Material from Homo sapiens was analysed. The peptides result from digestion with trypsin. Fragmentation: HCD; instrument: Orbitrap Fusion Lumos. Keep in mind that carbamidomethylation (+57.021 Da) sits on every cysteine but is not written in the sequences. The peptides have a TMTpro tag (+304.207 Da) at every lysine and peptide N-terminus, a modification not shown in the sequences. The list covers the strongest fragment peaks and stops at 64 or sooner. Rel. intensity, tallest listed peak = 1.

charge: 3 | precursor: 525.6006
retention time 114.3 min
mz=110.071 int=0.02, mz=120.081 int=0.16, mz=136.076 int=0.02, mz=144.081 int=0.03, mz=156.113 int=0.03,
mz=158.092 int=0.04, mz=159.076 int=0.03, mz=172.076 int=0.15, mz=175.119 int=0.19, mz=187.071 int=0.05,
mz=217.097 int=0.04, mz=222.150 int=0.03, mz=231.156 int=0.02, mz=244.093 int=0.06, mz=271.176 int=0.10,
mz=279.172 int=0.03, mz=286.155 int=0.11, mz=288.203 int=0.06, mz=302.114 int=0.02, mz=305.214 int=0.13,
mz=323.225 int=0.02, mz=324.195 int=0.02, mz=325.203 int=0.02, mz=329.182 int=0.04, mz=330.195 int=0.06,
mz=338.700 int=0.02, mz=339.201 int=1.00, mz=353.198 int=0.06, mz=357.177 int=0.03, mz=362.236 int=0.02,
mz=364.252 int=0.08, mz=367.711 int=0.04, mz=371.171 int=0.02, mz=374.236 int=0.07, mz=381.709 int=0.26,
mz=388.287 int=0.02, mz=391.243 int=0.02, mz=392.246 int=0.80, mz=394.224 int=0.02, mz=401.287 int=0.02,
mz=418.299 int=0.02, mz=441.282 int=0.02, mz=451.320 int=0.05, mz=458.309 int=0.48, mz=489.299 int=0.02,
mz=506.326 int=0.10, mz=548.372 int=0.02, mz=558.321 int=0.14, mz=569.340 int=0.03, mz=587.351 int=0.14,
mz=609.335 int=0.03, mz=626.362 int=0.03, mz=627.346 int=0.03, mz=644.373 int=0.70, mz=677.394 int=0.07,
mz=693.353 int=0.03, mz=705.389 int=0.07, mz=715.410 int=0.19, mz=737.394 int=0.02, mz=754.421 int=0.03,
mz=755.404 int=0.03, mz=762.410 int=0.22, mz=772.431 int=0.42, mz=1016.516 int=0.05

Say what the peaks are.
ion	m/z
y1 +R	175.119
y2 +L	288.203
y3 +L	401.287
y4 +G	458.309
y5 +E	587.351
y6 +G	644.373
y7 +A	715.410
y8 +G	772.431
b1 +S	392.246
b2 +P	489.299
y1-NH3	158.092
y2-NH3	271.176
y4-NH3	441.282
y5-H2O	569.340
y6-H2O	626.362
y6-NH3	627.346
y8-H2O	754.421
y8-NH3	755.404
b3-H3PO4	558.321
b4-H3PO4	705.389
b5-H3PO4	762.410
a1	364.252
int. GE-CO	159.076
int. GE	187.071
int. GEG	244.093
int. GEGL	357.177
F immonium	120.081
intact tag	305.214

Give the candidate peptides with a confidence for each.
SPS[Phospho]FGAGEGLLR [0.99]